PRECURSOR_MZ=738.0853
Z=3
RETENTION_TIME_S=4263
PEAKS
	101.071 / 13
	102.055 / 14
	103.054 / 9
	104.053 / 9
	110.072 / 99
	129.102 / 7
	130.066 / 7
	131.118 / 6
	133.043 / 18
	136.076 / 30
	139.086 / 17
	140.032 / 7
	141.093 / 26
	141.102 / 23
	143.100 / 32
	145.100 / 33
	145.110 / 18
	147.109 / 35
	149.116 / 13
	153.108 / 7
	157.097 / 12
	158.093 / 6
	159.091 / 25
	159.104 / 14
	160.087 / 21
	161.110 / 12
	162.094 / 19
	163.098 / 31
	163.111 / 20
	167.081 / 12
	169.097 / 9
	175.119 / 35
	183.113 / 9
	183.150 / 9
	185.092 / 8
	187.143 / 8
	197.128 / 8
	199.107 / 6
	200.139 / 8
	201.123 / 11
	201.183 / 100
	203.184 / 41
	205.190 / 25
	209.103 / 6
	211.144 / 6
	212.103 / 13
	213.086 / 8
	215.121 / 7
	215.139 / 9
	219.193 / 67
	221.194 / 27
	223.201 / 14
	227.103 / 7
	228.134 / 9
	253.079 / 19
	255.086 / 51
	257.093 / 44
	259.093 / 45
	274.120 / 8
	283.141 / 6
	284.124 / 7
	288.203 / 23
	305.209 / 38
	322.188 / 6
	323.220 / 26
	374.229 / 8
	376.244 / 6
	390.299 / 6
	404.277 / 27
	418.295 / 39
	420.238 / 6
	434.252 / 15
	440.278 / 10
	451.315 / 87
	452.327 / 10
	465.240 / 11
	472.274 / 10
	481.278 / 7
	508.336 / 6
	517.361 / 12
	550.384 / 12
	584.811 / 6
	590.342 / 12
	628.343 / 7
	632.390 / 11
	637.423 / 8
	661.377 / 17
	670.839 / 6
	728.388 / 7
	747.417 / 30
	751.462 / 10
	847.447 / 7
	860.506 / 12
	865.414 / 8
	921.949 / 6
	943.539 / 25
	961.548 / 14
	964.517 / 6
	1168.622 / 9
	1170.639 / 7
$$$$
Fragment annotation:
451.315  y1 +K[iTRAQ8plex]
550.384  y2 +V
637.423  y3 +S
751.462  y4 +N
418.295  b1 +[iTRAQ8plex]-I
517.361  b2 +V
632.390  b3 +D
747.417  b4 +D
860.506  b5 +L
961.548  b6 +T
943.539  b6-H2O
390.299  a1
133.043  C(cam) immonium
305.209  cleaved tag
Interpretation: [iTRAQ8plex]-IVDDLTINLC[Carbamidomethyl]NSVK[iTRAQ8plex] (90%)
Chemical formula: C82[13C]14H166N24[15N]2O30S
Calculated mass: 2211.2394 Da
Precursor error: -2.4 ppm
Share of listed intensity explained: 18%
Backbone bonds with an ion: 10 of 13
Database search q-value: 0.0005
From protein: Collagen alpha-1(XII) chain (COL12A1, Q99715)
Neutral mass: 2211.234 Da

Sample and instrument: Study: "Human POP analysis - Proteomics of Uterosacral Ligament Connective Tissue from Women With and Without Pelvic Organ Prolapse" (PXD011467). Material from Homo sapiens was analysed. Sample conditions: material: uterosacral ligament connective tissue. Digestion of the proteins employed trypsin. Run on Q Exactive.